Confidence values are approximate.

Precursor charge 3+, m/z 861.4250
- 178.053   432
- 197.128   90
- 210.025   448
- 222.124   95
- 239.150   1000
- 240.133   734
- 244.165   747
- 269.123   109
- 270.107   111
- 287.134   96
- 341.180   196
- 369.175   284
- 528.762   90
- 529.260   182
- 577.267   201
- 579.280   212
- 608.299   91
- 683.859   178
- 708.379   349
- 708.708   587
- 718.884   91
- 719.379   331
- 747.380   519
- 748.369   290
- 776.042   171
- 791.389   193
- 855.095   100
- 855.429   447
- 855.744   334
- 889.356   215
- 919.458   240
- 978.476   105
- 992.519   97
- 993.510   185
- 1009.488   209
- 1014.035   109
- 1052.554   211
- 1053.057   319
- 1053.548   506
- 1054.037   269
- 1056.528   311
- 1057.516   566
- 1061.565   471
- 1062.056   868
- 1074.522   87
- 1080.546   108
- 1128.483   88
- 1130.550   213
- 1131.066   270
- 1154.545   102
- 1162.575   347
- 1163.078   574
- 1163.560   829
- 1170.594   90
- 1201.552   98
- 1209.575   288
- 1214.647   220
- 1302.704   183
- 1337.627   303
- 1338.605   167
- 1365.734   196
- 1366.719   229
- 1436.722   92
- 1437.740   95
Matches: {"QKPDGVFQ[Deamidated]EDAPVIHQ[Deamidated]EM[Oxidation]IGGLR": "low, 40%", "Q[Deamidated]KPDGVFQEDAPVIHQ[Deamidated]EM[Oxidation]IGGLR": "very low, 10%"}
Measured neutral mass: 2581.253 Da
Peak annotations (first sequence): 239.150 (b(2)-H2O), 1163.560 (y(21)(2+)), 240.133 (b(2)-NH3), 1057.516 (y(9)), 855.429 (p-H2O(3+)), 855.744 (p-NH3(3+)), 719.379 (y(13)(2+)), 369.175 (internal-PDGV), 1366.719 (y(12)), 341.180 (internal-KPD), 993.510 (y(9)-CH4SO), 529.260 (y(9)(2+)), 683.859 (y(12)(2+)), 776.042 (y(21)(3+)), 270.107 (internal-PDG), 1154.545 (y(21)-H2O(2+)), 1437.740 (y(13)), 608.299 (b(6)-NH3), 1170.594 (y(10)), 1128.483 (b(10)-NH3)

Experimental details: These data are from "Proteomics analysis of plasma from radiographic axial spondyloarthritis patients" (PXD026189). The sample was sourced from Homo sapiens. The sample: material: depleted plasma; treatment: adalimumab; clinical group: axial spondyloarthritis, non-responder. Protein cleavage by trypsin. These spectra were measured on Q Exactive HF.